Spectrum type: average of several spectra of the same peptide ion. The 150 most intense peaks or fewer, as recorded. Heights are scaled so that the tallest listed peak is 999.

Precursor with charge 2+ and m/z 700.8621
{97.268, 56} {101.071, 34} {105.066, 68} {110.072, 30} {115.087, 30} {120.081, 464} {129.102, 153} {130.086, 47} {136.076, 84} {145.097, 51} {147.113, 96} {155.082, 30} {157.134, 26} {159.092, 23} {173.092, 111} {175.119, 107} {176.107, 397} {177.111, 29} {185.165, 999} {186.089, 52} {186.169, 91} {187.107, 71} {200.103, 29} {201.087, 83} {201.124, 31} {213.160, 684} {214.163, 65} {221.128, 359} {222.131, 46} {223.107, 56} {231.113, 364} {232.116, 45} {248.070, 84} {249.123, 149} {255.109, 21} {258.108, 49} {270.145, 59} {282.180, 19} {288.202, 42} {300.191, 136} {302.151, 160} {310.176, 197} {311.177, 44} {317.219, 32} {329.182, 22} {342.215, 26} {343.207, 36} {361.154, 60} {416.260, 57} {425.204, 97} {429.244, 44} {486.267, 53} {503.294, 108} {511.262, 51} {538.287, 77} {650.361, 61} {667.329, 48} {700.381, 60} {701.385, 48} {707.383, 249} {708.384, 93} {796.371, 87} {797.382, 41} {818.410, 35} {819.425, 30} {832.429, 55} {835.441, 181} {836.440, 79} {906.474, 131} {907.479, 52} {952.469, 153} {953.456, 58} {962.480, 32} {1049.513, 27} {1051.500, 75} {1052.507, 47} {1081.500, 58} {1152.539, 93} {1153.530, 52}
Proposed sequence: IVSY[Dioxidation]AQGFSQLR
Chance of being right: 99%
Mods: dioxidation on Y4; Formula: C62H97N17O20; Monoisotopic mass: 1399.7096 Da; Intensity explained: 49%; Bonds covered: 10 of 11; From protein: 6-phosphogluconate dehydrogenase, decarboxylating (gnd, P00350); Residues: 330-341; Protein's organism: Escherichia coli
Ion assignments:
175.119: y1 +R
288.202: y2 +L
416.260: y3 +Q
503.294: y4 +S
650.361: y5 +F
707.383: y6 +G
835.441: y7 +Q
906.474: y8 +A
213.160: b2 +IV
300.191: b3 +S
486.267: y4-NH3
818.410: y7-NH3
282.180: b3-H2O
185.165: a2
186.089: int. QG
187.107: int. VS
200.103: int. AQ
329.182: int. SQL
101.071: imm Q
120.081: imm F
136.076: imm Y
186.169: a2 isotope
214.163: b2 isotope
708.384: y6 isotope
819.425: y7-NH3 isotope
836.440: y7 isotope
907.479: y8 isotope

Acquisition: This one is from Escherichia coli. Fragmentation method: HCD.